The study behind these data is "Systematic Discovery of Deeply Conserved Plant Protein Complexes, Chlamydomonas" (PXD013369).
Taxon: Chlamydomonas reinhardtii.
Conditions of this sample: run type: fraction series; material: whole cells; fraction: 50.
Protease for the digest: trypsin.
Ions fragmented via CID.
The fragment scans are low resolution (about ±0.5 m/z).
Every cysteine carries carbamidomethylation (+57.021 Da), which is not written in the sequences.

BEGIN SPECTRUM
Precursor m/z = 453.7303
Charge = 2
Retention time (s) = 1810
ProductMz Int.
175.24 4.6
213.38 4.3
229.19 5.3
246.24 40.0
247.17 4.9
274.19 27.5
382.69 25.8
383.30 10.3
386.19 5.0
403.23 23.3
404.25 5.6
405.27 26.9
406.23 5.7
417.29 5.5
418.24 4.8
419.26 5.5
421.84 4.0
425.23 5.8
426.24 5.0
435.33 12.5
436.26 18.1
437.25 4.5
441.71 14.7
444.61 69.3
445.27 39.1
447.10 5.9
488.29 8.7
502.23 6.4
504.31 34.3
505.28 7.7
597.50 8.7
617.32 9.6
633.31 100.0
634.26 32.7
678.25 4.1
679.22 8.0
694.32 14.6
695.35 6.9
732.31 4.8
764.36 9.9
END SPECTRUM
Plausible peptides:
#1 CLEVMVR (0.99)
Explained intensity: 61% | Protein's organism: Chlamydomonas reinhardtii | Neutral mass: 905.446 Da | Stretches of unproven order: C1-L2, M5-V6
Marked peaks: 175.24 -> y1+ +R, 405.27 -> y3+ +MV, 504.31 -> y4+ +V, 633.31 -> y5+ +E, 403.23 -> b3+ +CLE, 502.23 -> b4+ +V, 732.31 -> b6+ +MV, 386.19 -> b3-NH3+, 246.24 -> a2+, 274.19 -> b2+ or y2+, 444.61 -> parent-H2O++, 404.25 -> b3+ iso1, 406.23 -> y3+ iso1, 505.28 -> y4+ iso1, 634.26 -> y5+ iso1